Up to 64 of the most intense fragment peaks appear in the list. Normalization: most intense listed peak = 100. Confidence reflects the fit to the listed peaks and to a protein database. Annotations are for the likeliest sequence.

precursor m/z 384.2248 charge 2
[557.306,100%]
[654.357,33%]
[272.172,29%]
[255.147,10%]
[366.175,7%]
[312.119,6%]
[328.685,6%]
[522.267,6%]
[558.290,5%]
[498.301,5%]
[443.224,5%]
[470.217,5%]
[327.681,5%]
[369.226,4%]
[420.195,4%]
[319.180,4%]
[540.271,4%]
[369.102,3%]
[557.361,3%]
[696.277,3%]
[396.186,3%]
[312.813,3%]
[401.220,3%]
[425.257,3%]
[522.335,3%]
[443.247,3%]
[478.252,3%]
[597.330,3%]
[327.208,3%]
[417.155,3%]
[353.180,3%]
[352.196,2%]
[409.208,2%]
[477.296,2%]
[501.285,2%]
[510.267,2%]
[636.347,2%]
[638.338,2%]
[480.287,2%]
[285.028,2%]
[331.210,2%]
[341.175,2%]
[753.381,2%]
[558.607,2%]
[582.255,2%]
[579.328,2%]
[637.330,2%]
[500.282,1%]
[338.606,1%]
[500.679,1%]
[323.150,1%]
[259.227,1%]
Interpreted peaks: 272.172 [y2 +PR], 401.220 [y3 +E], 500.282 [y4 +V], 557.306 [y5 +G], 654.357 [y6 +P], 327.681 [y6++], 255.147 [y2-NH3], 540.271 [y5-NH3], 636.347 [y6-H2O], 637.330 [y6-NH3]
Candidate: LPGVEPR, probability 0.99
Theoretical neutral mass: 766.4337 Da | Precursor mass error: +1.7 ppm | Matched intensity: 59% | Cleavages seen: 5 of 6 | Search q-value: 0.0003 | Species: Brucella abortus

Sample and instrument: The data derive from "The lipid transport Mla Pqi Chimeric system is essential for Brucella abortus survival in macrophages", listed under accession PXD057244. Sample organism: Brucella abortus. Experimental condition: material: cell lysate; extract: Strep-tag affinity pull-down of MpcA (MagStrep XT beads). Protein digestion was performed with trypsin. Spectra from timsTOF Pro.